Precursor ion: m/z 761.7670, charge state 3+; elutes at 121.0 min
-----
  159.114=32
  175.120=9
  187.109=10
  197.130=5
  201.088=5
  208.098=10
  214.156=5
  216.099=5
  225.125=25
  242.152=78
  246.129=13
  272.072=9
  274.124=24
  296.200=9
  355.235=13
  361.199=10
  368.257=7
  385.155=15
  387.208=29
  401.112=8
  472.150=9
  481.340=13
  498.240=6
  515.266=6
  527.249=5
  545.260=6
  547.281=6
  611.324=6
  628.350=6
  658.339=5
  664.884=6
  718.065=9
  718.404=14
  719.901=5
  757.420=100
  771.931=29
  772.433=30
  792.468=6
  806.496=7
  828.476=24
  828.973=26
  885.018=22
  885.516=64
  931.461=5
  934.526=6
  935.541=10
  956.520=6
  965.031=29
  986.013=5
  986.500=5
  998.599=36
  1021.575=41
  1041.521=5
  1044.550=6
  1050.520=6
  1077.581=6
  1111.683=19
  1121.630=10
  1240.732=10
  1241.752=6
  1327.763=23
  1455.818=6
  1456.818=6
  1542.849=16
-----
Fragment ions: 175.120 [y1] | 361.199 [y2] | 547.281 [y3] | 757.420 [y5] | 885.516 [y6] | 998.599 [y7] | 1111.683 [y8] | 1240.732 [y9] | 1327.763 [y10] | 1455.818 [y11] | 1542.849 [y12] | 771.931 [y12(2+)] | 885.018 [y14(2+)] | 965.031 [y15(2+)] | 1021.575 [y16(2+)] | 242.152 [b2] | 355.235 [b3] | 515.266 [b4] | 628.350 [b5] | 828.476 [b7] | 956.520 [b8] | 719.901 [y11-NH3(2+)] | 225.125 [b2-NH3] | 498.240 [b4-NH3] | 611.324 [b5-NH3] | 214.156 [a2] | 216.099 [int(SQ)] | 246.129 [int(LC[+57.0215]-CO)] | 274.124 [int(LC[+57.0215])] | 387.208 [int(LC[+57.0215]L)] | 772.433 [y12(2+) isotope] | 1456.818 [y11 isotope]
Top candidate: IQLC[+57.0215]LLSQSEIIKPLWWR - 99%
Modifications: carbamidomethylation on C4
Monoisotopic mass: 2282.2609 Da
Precursor error: +8.0 ppm
Intensity explained: 71%
Bond coverage: 15 of 17
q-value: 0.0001

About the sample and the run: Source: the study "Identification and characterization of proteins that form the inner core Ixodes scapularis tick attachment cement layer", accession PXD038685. Species in the dataset: Ixodes scapularis and Oryctolagus cuniculus. Recorded for this sample: extract: urea protein extract, trypsin digest. Proteins were cut into peptides with trypsin. Instrument used: Q Exactive HF.